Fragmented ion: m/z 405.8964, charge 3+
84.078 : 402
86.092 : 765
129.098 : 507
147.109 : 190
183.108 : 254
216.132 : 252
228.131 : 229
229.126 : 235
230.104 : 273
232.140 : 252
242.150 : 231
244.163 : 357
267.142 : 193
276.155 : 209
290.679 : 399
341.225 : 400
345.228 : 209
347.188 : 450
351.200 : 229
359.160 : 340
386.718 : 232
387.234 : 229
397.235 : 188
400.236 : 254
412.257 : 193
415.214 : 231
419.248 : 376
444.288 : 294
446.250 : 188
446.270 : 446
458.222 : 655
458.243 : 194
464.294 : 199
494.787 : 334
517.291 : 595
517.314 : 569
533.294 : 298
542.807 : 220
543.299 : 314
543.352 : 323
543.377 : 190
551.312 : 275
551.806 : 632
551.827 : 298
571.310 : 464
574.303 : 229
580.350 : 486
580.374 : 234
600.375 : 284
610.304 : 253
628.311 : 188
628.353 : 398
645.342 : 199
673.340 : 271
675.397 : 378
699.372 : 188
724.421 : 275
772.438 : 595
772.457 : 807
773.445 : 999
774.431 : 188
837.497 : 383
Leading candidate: TQEVLQAVAEK
Match confidence: 90%
Elemental formula: C52H90N14O19
Monoisotopic mass: 1214.6507 Da
Mass error: +13.7 ppm
Matched intensity: 14%
Backbone bonds with an ion: 6 of 10
Source protein: A-kinase anchor protein 12 (AKAP12, Q02952)
Position in protein: 1039-1049
Organism: Homo sapiens
Precursor neutral mass: 1214.667 Da
Order not shown by the fragments: T1-E3, A7-V8, E10-K11
Peak assignments: y2 (276.155) | y3 (347.188) | b3 (359.160) | b4 (458.222) | y5 (517.291) | b5 (571.310) | b6 (699.372)

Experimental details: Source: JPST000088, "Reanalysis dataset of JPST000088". Organism: Homo sapiens. Raw data were re-searched with three search engines and a combined score under target-decoy FDR control. Runs are repeated analyses of the same fibroblast line, with no experimental groups. The proteins were cleaved with trypsin. The data come from TripleTOF 5600.